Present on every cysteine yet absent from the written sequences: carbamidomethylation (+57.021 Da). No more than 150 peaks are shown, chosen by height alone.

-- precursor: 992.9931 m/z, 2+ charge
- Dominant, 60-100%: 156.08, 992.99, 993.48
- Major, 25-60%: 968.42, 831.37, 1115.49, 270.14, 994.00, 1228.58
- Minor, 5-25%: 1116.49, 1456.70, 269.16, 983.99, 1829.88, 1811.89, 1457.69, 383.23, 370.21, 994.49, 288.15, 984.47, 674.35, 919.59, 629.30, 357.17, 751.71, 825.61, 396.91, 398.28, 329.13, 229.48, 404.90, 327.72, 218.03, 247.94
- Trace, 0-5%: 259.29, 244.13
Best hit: VSTLQDLLFHSDCVTLH, 0.99
Chemical formula: C87H137N23O28S | Monoisotopic mass: 1983.9724 Da | Intensity explained: 80% | Protein match: C-terminal-binding protein 1 (CTBP1, Q13363) | Protein's organism: Homo sapiens | Stretches of unproven order: V1-T3, L4-Q5, D6-L7, S11-D12, C13-V14
Assigned peaks: 156.08 [y1], 269.16 [y2], 370.21 [y3], 629.30 [y5], 831.37 [y7], 968.42 [y8], 1115.49 [y9], 1228.58 [y10], 1456.70 [y12], 288.15 [b3], 270.14 [b3-H2O], 383.23 [b4-H2O], 1811.89 [b16-H2O], 983.99 [parent-H2O^2], 984.47 [parent-NH3^2], 992.99 [parent^2], 357.17 [internal LQD], 993.48 [parent^2 13C], 1116.49 [y9 13C], 1457.69 [y12 13C]

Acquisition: Material from Homo sapiens was analysed. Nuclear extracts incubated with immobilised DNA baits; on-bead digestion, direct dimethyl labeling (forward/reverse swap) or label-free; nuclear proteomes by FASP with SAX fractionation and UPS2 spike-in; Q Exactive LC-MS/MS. The method of fragmentation was HCD.